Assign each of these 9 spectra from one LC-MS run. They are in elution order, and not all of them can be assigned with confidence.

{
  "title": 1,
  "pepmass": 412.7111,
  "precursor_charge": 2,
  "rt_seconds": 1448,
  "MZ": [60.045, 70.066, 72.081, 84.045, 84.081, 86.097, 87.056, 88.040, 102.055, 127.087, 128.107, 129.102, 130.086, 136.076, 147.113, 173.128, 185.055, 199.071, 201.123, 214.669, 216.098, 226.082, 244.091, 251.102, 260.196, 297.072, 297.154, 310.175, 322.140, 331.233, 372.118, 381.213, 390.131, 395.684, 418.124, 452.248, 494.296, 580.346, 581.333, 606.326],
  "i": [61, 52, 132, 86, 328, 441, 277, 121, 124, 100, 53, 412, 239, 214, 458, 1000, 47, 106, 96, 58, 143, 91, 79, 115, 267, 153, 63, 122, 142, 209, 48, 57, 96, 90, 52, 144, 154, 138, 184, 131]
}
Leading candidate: NESYALK
Est. probability: 90%
Formula: C36H57N9O13; Precursor mass error: +0.1 ppm; Bond coverage: 5 of 6; Protein's organism: Dreissena polymorpha
Explained peaks:
Imm-S	60.05
Imm-E-H2O	84.05
Imm-K-NH3	84.08
Imm-L/I	86.10
a1	87.06
Imm-E	102.06
y1-H2O	129.10
y1-NH3	130.09
Imm-Y	136.08
y1	147.11
a2	216.10
b2-H2O	226.08
b2	244.09
int SY	251.10
y2	260.20
int SYA	322.14
y3	331.23
y4	494.30
y5	581.33

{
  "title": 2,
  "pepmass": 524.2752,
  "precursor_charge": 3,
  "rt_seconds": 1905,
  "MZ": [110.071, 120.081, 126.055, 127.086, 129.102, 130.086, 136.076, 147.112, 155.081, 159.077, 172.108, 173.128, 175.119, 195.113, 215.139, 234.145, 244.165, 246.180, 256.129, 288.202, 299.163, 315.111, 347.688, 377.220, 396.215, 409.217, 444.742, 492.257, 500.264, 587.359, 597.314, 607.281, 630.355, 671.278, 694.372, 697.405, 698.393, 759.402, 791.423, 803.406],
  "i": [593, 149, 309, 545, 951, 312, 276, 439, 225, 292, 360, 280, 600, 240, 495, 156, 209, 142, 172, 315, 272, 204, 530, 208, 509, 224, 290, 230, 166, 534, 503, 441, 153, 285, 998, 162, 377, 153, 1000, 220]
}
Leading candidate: LESLTAEHNTLQSK
Est. probability: 45%
Other possibilities: another sequence or form (55%)
Explained peaks:
Imm-H	110.07
y1-H2O	129.10
y1-NH3	130.09
y1	147.11
a2	215.14
y2	234.15
b6-H2O	597.31

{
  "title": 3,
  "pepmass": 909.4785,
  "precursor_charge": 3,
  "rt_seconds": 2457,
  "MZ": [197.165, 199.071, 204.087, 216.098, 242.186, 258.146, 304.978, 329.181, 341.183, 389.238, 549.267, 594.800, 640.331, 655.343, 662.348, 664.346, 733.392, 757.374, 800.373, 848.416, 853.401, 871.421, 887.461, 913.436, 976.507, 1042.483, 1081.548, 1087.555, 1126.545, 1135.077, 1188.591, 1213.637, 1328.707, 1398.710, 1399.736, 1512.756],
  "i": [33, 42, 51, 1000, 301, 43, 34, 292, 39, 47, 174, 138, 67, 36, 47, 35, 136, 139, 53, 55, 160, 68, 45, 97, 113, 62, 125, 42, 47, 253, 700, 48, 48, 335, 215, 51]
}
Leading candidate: unidentified
A peptide near this m/z would explain some peaks: SQLKPTATEEKNPLPDKDAIC[Carbamidomethyl]LEK, 3+, precursor 909.14. Ions: b2 216.10, b3 329.18, y3 389.24, y4 549.27, y6 733.39, y7 848.42, y8 976.51, y10 1188.59, b11 1213.64

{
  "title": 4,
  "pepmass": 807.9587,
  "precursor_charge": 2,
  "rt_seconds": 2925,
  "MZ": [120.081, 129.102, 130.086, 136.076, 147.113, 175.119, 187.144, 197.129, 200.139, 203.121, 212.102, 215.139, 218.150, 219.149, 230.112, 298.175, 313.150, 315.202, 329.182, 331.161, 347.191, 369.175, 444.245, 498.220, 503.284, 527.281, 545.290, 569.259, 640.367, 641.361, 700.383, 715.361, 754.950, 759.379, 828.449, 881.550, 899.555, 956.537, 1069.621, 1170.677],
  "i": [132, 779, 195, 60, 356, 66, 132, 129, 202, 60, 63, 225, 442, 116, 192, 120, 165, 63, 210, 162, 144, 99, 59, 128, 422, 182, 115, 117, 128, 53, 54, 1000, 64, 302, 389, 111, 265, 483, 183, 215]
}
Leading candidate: unassigned

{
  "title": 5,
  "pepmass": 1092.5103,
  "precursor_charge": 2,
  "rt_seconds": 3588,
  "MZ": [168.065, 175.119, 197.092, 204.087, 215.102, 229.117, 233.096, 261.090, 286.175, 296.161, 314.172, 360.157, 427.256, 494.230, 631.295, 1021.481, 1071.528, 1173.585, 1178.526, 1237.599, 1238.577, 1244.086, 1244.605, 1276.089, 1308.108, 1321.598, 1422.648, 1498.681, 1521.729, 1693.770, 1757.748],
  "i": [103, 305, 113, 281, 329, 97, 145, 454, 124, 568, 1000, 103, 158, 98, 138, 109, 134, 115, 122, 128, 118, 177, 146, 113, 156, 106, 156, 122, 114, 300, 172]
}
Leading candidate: [Acetyl]-ATVLGDSNFTDAEAKQM[Oxidation]AEK
Est. probability: 90%
Formula: C91H146N24O36S; Precursor mass error: +0.4 ppm; Bond coverage: 6 of 19; Protein's organism: Dreissena polymorpha
Explained peaks:
b2-H2O	197.09
b2	215.10
a3	286.18
b3-H2O	296.16
b3	314.17
b4	427.26
y4	494.23
y9	1021.48
y13	1498.68
y16-CH4SO	1693.77
y16	1757.75

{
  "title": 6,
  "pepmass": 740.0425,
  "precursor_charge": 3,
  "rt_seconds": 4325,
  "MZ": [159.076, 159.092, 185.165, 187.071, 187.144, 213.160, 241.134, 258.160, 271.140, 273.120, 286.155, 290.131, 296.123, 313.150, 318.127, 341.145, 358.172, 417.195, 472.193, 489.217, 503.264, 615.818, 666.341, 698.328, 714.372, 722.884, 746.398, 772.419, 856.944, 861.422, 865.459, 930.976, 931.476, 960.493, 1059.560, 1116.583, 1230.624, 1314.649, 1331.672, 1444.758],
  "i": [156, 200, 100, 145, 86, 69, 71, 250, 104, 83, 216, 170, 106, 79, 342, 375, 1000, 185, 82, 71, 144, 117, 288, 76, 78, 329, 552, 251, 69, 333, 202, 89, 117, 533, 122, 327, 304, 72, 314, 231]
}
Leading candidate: unidentified

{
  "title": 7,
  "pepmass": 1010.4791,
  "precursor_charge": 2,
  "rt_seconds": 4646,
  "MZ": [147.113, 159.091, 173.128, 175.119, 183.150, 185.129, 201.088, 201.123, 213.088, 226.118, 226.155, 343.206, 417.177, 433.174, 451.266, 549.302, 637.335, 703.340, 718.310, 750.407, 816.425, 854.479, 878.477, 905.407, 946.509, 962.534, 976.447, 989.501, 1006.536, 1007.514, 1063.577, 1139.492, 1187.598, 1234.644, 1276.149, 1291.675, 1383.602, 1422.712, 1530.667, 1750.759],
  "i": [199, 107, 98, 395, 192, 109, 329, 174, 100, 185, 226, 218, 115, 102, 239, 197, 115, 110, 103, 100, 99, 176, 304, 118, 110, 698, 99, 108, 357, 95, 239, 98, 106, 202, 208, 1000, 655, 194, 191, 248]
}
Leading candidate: AEFSYMPMTPGAYSINIK
Est. probability: 90%
Formula: C92H138N20O27S2; Precursor mass error: -2.2 ppm; Bond coverage: 6 of 17; Protein's organism: Dreissena polymorpha
Explained peaks:
y1	147.11
b2	201.09
int PGA	226.12
b4-H2O	417.18
y12-H2O++	637.34
y13-NH3++	703.34
y9	962.53
y10	1063.58
y12	1291.68
y13	1422.71

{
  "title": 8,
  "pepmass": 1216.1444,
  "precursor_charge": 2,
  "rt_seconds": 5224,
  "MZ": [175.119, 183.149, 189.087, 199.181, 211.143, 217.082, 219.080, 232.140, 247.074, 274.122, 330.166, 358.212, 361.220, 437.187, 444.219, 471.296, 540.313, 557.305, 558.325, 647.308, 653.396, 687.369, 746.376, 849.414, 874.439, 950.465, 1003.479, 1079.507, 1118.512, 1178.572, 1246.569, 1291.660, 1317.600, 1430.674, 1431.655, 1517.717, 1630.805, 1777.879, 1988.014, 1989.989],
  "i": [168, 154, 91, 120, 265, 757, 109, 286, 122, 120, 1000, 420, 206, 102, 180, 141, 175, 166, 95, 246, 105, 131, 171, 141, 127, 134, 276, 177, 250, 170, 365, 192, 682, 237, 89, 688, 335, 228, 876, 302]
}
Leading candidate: no confident match

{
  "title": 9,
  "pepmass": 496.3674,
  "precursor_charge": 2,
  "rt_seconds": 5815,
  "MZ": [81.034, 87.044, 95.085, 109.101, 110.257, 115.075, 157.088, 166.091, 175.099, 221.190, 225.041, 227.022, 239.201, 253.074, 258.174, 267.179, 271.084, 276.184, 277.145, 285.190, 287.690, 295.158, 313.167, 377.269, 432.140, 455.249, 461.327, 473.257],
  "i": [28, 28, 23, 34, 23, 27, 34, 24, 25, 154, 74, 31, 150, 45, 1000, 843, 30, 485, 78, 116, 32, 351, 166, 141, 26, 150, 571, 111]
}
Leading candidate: none found

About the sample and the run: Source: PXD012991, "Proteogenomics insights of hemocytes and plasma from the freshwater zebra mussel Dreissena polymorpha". The material is from Dreissena polymorpha. Proteins were proteolysed with trypsin. For these measurements the instrument was Q Exactive.